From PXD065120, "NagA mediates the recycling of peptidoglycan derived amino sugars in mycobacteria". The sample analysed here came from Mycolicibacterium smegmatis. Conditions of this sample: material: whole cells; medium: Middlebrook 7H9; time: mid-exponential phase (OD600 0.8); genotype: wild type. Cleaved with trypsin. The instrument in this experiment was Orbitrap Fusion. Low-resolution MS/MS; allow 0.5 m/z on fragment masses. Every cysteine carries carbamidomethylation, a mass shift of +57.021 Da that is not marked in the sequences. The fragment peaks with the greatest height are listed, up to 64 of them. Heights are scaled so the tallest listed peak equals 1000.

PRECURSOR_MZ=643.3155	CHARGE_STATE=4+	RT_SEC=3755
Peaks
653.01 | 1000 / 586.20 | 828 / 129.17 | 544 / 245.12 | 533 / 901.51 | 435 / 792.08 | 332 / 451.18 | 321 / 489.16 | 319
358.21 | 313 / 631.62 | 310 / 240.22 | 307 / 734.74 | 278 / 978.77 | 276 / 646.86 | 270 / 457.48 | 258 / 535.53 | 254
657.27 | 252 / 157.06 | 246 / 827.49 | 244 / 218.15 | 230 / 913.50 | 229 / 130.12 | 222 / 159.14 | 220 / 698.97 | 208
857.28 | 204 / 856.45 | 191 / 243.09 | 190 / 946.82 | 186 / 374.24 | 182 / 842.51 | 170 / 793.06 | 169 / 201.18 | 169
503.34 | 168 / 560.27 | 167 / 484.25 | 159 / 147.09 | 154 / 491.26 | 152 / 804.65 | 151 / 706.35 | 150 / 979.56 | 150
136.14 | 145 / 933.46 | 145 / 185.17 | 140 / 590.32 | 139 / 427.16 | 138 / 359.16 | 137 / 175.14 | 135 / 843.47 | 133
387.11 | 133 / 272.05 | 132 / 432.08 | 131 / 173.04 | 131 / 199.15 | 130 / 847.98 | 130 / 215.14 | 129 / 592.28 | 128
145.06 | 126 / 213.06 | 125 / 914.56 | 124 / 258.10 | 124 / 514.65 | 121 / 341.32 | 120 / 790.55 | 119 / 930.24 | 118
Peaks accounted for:
653.01,y18^3+
129.17,y1-H2O
792.08,y15^2+
240.22,b3-H2O
734.74,y14^2+
978.77,y18^2+
218.15,y2
913.50,y8
698.97,y13^2+
842.51,y7
147.09,y1
933.46,b18^2+
590.32,y5
387.11,b4
145.06,b2
914.56,y8 isotope
258.10,b3
930.24,y17^2+
Plausible peptides:
1) GSIEDIPM(ox)EDAILTGVAHDRSEAK, 0.99
PTMs: oxidation on M8 | Elemental formula: C107H176N30O41S | Calculated mass: 2569.2330 Da | Explained intensity: 32% | Cleavages seen: 14 of 23 | Precursor neutral mass: 2569.233 Da | Order not shown by the fragments: G1-S2, D5-I6, M8-E9, I12-V16, R20-E22